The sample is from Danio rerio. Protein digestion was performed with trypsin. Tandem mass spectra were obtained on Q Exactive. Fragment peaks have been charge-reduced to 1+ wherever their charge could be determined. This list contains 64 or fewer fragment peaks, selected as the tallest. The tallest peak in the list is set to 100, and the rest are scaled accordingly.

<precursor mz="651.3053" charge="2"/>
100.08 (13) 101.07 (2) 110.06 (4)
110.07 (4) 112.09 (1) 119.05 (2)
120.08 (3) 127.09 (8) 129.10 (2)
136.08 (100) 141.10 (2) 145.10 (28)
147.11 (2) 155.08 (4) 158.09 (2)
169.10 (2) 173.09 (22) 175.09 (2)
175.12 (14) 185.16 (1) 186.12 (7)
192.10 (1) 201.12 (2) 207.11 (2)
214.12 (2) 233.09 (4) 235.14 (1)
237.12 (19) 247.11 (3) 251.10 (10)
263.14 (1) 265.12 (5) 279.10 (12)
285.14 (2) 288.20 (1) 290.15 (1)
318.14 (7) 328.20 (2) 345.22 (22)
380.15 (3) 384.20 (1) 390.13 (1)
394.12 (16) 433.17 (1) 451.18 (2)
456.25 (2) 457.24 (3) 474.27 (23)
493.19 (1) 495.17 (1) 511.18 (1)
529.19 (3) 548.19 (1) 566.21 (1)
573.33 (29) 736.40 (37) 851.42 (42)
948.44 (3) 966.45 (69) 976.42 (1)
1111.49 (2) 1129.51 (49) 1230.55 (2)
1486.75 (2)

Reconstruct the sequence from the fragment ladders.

Precursor m/z 651.3053 at 2+ works out to 1300.596 Da neutral mass.

Take water plus a proton (19.018) as the start and read the y series from the C-terminus:
y1 175.12: +156.10 = R
y2 288.20: +113.08 = L/I
y3 345.22: +57.02 = G
y4 474.27: +129.05 = E
y5 573.33: +99.06 = V
y6 736.40: +163.07 = Y
y7 851.42: +115.02 = D
y8 966.45: +115.03 = D
y9 1129.51: +163.06 = Y
Mass difference, last y ion to MH+: 172.09 = a gap (could be A + T, in either order)

The b series is read from the N-terminus and starts from a proton (1.007):
b2 173.09: +172.08 = a gap (could be A + T, in either order)
b4 451.18: +278.09 = a gap (could be D + Y, or F + M, or M + M(+15.99), in either order)
b5 566.21: +115.03 = D

That gives <172.08>YDDYVEGLR; these steps do not settle the rest. I and L are not distinguished.

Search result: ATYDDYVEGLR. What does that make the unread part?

172.08 = AT (calculated 172.085)
The whole peptide comes to 1300.594 Da, against 1300.596 measured.

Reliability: secure
Peak identities: 175.12 (y1 +R) | 288.20 (y2 +L) | 345.22 (y3 +G) | 474.27 (y4 +E) | 573.33 (y5 +V) | 736.40 (y6 +Y) | 851.42 (y7 +D) | 966.45 (y8 +D) | 1129.51 (y9 +Y) | 173.09 (b2 +AT) | 451.18 (b4 +YD) | 566.21 (b5 +D) | 158.09 (y1-NH3) | 328.20 (y3-NH3) | 456.25 (y4-H2O) | 457.24 (y4-NH3) | 948.44 (y8-H2O) | 1111.49 (y9-H2O) | 155.08 (b2-H2O) | 318.14 (b3-H2O) | 433.17 (b4-H2O) | 548.19 (b5-H2O) | 145.10 (a2) | 235.14 (int(YV-CO)) | 237.12 (int(TY-CO)) | 247.11 (int(TY-H2O)) | 251.10 (int(YD-CO)) | 263.14 (int(YV)) | 265.12 (int(TY)) | 279.10 (int(YD)) | 380.15 (int(TYD)) | 394.12 (int(YDD)) | 493.19 (int(DDYV)) | 495.17 (int(TYDD)) | 112.09 (imm(R-NH3)) | 136.08 (imm(Y))